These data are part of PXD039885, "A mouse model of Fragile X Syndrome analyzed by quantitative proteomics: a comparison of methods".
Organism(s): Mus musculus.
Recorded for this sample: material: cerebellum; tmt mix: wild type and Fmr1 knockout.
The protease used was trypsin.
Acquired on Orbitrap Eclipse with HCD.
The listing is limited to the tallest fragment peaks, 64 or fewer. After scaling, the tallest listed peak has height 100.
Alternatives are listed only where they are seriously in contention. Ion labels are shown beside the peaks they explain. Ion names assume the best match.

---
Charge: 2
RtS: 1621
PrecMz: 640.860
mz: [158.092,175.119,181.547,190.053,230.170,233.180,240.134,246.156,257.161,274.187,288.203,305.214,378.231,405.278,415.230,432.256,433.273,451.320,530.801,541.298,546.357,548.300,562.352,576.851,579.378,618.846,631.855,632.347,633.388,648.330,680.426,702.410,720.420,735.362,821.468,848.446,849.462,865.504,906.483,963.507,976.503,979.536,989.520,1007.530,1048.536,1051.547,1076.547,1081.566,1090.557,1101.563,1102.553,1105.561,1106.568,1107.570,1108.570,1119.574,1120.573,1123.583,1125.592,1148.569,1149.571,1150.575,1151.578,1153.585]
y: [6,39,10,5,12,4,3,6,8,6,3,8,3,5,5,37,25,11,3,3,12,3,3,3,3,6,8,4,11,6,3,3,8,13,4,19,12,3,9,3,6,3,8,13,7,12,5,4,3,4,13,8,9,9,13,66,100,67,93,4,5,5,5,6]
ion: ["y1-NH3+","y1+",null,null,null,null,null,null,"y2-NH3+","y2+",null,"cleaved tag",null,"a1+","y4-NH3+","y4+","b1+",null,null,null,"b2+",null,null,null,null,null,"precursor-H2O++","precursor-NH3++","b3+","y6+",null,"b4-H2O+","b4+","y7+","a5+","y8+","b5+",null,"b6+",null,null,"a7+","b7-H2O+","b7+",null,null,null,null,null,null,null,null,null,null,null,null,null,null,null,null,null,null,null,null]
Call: (tmtpro)-QLSSEGTVR (0.99)
Mods: a TMTpro tag on the N-terminus
Explained intensity: 34%
Bond coverage: 8 of 8
From protein: E3 ubiquitin-protein ligase makorin-2 (Mkrn2, Q9ERV1)
Protein positions: 363-371
Residues whose order the peaks leave open: none